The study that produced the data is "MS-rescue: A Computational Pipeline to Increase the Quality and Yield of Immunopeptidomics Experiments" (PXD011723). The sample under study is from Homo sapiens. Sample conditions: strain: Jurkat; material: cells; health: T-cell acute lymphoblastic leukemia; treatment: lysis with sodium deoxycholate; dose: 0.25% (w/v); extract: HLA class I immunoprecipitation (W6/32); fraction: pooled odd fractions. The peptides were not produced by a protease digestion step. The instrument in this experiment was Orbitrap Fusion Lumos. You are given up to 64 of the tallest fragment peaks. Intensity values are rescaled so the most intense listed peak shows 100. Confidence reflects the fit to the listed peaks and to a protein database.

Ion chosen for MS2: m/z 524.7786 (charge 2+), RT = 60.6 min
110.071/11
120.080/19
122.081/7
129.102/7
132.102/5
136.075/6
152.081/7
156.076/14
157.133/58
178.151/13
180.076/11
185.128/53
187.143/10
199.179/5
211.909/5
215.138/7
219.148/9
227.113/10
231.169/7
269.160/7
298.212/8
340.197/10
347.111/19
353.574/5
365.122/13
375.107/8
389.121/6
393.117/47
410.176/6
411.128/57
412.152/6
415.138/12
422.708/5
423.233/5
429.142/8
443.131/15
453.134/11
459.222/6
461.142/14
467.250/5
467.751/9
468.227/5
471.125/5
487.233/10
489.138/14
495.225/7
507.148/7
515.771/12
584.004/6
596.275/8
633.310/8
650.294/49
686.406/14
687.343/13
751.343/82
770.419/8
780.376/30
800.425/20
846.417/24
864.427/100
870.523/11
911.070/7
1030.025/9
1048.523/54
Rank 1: ALLTYM[+15.9949]IAH [very high, 99%]
PTMs: oxidation on M6 | Formula: C48H77N11O13S | Theoretical neutral mass: 1047.5423 Da | Precursor error: +0.3 ppm | Intensity explained: 49% | Bond coverage: 7 of 8 | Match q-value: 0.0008 | From protein: Thymidylate synthase (TYMS, P04818) | Neutral mass: 1047.543 Da | Order not shown by the fragments: A1-L2
Fragment annotation: immonium H = 110.07 | immonium Y = 136.08 | y1 = 156.08 | a2 = 157.13 | b2 = 185.13 | int LT-CO = 187.14 | int LT = 215.14 | y2 = 227.11 | b3 = 298.21 | y3 = 340.20 | int TYM[+15.9949] = 412.15 | y4-CH4SO = 423.23 | y4 = 487.23 | int YM[+15.9949]IA = 495.23 | precursor-H2O^2 = 515.77 | y5 = 650.29 | y6-CH4SO = 687.34 | y6 = 751.34 | y7-CH4SO = 800.43 | y7-H2O = 846.42 | y7 = 864.43